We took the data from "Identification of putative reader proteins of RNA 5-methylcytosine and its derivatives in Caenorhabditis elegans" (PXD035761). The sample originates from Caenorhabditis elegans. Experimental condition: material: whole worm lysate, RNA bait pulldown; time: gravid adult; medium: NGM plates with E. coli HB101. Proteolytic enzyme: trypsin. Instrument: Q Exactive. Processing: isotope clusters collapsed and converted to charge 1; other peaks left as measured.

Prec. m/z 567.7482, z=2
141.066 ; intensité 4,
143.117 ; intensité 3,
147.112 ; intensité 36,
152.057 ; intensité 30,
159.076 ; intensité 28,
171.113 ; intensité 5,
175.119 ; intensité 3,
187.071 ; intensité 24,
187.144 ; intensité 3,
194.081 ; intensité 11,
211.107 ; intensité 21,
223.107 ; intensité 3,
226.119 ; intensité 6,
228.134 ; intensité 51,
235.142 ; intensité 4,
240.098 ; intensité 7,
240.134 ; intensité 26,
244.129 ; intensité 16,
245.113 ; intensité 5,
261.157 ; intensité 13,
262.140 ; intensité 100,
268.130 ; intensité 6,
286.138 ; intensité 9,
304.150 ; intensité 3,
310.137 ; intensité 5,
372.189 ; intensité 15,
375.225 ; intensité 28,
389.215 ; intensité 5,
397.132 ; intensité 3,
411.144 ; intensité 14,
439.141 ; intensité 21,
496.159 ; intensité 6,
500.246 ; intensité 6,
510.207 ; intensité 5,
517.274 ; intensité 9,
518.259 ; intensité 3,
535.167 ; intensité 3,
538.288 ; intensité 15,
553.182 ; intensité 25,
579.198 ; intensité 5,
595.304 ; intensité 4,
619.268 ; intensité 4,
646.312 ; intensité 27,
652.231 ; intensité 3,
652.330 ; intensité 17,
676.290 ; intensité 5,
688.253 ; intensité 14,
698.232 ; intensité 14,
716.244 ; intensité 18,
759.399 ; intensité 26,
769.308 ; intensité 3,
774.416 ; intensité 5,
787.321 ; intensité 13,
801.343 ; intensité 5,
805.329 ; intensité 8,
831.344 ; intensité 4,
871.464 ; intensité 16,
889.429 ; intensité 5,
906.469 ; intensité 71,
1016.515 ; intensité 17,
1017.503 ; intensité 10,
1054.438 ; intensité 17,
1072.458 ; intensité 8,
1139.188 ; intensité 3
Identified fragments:
- 147.112: y1
- 159.076: a2
- 187.071: b2
- 244.129: y2-H2O
- 245.113: y2-NH3
- 262.140: y2
- 268.130: b3-H2O
- 286.138: b3
- 375.225: y3
- 411.144: a4
- 439.141: b4
- 496.159: b5
- 538.288: y4
- 579.198: b6-H2O
- 831.344: y7-H2O
Peptide candidates:
1) DAVEGTYIDK, carrying an aluminium ion in place of three protons (+23.958 Da) at an undetermined site, fairly high
Protein match: Small ribosomal subunit protein uS17 (rps-11, Q20206); Protein positions: 46-55; Organism: Caenorhabditis elegans; Neutral mass: 1133.482 Da